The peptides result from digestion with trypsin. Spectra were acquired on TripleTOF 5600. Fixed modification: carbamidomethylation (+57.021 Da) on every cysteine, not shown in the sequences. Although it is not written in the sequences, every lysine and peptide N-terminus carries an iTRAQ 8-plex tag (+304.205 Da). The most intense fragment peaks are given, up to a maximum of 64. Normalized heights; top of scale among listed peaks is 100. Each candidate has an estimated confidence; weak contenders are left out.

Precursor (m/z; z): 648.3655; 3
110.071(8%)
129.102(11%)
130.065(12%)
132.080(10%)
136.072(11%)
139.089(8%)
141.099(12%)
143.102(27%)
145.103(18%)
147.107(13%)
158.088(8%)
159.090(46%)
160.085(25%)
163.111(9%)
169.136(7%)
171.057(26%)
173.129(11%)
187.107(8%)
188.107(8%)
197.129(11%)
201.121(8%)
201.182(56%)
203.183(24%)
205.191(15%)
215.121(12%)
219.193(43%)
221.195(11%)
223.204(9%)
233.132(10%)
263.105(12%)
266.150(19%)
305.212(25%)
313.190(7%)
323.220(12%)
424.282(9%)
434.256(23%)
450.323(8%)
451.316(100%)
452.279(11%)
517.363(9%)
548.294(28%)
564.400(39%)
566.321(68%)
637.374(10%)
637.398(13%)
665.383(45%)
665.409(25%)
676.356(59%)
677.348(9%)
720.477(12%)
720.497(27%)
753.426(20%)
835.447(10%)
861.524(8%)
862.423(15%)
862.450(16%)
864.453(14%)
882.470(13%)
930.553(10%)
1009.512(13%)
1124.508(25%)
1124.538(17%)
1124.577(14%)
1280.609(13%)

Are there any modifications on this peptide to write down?
The answer is no.

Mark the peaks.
{"451.316": "y1", "564.400": "y2", "720.497": "y4", "434.256": "b1", "548.294": "b2", "676.356": "b3", "862.423": "b4", "1009.512": "b5", "1124.538": "b6", "1280.609": "b8", "159.090": "imm(W)", "305.212": "intact tag"}

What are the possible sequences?
ENQWFDVGVIK
ID confidence: confident

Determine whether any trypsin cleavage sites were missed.
It has none.

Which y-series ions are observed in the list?
y1, y2 and y4.